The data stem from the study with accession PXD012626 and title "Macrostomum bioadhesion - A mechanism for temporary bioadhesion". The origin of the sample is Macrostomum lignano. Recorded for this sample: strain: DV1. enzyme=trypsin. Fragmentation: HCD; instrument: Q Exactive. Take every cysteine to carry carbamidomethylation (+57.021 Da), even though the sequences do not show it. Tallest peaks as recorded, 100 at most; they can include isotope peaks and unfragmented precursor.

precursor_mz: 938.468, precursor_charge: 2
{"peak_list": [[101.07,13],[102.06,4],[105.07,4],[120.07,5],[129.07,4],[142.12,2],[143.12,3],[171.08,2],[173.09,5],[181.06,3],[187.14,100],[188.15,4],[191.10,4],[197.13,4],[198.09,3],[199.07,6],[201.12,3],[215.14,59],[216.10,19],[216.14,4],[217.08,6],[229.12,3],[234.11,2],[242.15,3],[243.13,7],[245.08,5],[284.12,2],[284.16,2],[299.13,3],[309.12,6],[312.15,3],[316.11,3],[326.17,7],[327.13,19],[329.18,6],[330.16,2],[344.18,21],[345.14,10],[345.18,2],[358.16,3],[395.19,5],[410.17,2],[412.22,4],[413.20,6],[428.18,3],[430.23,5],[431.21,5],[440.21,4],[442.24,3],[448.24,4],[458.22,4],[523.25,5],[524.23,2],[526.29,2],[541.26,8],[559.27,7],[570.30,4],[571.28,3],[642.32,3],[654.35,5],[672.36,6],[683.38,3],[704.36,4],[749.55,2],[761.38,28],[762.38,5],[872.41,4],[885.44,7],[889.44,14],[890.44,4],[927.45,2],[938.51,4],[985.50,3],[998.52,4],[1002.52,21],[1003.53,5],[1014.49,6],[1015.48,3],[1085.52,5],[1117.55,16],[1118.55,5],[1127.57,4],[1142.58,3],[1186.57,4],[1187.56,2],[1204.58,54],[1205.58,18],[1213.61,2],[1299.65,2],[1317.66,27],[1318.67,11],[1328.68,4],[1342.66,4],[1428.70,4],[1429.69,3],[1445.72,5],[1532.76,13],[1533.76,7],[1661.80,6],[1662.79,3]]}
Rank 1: TLESQLSDLQGRLDEAT
Confidence: 99%
Chemical formula: C77H130N22O32
Theoretical neutral mass: 1874.9222 Da
Intensity explained: 83%
Observed mass: 1874.921 Da
Termini: one end was not made by the enzyme
Residues the ladder does not order: T1-L2, L13-E15
Matched peaks: 120.07 is y1, 191.10 is y2, 704.36 is y6, 761.38 is y7, 889.44 is y8, 1002.52 is y9, 1117.55 is y10, 1204.58 is y11, 1317.66 is y12, 1445.72 is y13, 1532.76 is y14, 1661.80 is y15, 215.14 is b2, 344.18 is b3, 431.21 is b4, 559.27 is b5, 672.36 is b6, 1328.68 is b12, 102.06 is y1-H2O, 173.09 is y2-H2O, 872.41 is y8-NH3, 985.50 is y9-NH3, 1186.57 is y11-H2O, 1187.56 is y11-NH3, 1299.65 is y12-H2O, 1428.70 is y13-NH3, 197.13 is b2-H2O, 326.17 is b3-H2O, 413.20 is b4-H2O, 541.26 is b5-H2O, 654.35 is b6-H2O, 187.14 is a2, 198.09 is internal SQ-H2O, 199.07 is internal ES-H2O, 201.12 is internal LS, 216.10 is internal SQ, 217.08 is internal ES, 229.12 is internal DL, 242.15 is internal QL, 243.13 is internal LE, 245.08 is internal DE, 312.15 is internal LES-H2O, 316.11 is internal DEA, 327.13 is internal ESQ-H2O, 329.18 is internal SQL, 330.16 is internal LES, 345.14 is internal ESQ, 358.16 is internal LDE, 442.24 is internal GRLD, 458.22 is internal LESQ, 101.07 is immonium Q, 188.15 is a2 isotope, 216.14 is b2 isotope, 345.18 is b3 isotope, 762.38 is y7 isotope, 890.44 is y8 isotope, 1003.53 is y9 isotope, 1118.55 is y10 isotope, 1205.58 is y11 isotope, 1318.67 is y12 isotope, 1533.76 is y14 isotope